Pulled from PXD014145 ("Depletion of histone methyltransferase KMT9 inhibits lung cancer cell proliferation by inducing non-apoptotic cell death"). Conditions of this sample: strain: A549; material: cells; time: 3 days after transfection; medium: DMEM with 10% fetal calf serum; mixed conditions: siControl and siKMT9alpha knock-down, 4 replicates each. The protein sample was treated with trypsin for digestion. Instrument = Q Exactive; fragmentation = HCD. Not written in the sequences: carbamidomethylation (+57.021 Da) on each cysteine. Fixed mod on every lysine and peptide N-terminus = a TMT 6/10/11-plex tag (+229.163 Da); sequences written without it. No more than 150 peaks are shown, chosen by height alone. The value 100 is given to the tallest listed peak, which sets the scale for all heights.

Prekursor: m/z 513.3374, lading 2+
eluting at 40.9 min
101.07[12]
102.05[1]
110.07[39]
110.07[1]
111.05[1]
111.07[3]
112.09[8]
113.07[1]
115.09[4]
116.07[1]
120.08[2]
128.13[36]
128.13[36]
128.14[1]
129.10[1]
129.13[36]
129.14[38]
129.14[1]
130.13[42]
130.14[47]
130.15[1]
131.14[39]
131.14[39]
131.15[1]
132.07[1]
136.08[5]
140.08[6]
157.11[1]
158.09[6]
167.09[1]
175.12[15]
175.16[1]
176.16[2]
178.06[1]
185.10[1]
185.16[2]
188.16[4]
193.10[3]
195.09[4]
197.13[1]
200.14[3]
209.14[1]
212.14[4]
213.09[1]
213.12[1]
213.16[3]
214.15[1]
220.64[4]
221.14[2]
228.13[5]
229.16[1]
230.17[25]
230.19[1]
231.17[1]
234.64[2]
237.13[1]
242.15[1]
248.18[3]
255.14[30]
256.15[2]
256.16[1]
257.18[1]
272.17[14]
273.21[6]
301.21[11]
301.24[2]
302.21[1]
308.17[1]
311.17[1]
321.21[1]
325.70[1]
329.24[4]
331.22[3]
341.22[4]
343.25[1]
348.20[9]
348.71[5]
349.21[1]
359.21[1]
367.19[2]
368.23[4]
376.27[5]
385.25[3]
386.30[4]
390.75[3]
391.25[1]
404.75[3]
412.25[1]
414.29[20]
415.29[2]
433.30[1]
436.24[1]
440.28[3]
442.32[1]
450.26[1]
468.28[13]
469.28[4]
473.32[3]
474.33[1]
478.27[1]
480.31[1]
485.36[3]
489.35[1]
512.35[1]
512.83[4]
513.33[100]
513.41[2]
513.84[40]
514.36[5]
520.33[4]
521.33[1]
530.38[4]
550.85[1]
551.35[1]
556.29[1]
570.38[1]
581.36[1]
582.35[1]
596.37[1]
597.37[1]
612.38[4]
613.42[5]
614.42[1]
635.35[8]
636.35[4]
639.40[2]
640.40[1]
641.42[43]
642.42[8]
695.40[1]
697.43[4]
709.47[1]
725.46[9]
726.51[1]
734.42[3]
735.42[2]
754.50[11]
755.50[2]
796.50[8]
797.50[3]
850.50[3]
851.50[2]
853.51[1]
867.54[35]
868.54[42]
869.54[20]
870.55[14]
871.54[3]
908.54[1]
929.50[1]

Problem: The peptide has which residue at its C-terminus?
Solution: Arginine, symbol R.

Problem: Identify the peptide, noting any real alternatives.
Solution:
1) ALVQLPR, probability 85%
2) anything else, probability 15%

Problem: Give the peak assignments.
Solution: prec^2+ (513.33) | tag reporter (130.14) | b4 (641.42) | tag reporter (130.13) | prec^2+ isotope (513.84) | tag reporter (131.14) | tag reporter (131.14) | tag reporter (129.14) | tag reporter (129.13) | tag reporter (128.13) | tag reporter (128.13) | y2-17 (255.14) | whole tag (230.17) | b2 (414.29) | y1 (175.12) | y2 (272.17) | Imm-Q (101.07) | b5 (754.50) | b1 (301.21) | y6 (725.46) | Imm-R-17 (112.09) | b4 isotope (642.42) | y1-17 (158.09) | a1 (273.21) | a4 (613.42) | y5 (612.38) | y3-17 (368.23) | a2 (386.30) | int. LVQ (341.22) | y3 (385.25) | a3 (485.36) | b2 isotope (415.29) | y2-17 isotope (256.15) | b5 isotope (755.50) | tag reporter (128.14) | tag reporter (131.15) | tag reporter (130.15) | a5 (726.51) | b1 isotope (302.21) | y1-18 (157.11) | whole tag isotope (231.17) | tag reporter (129.14) | a4 isotope (614.42)

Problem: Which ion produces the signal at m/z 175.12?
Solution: m/z 175.12 = y1; the last residue (R), charge 1+.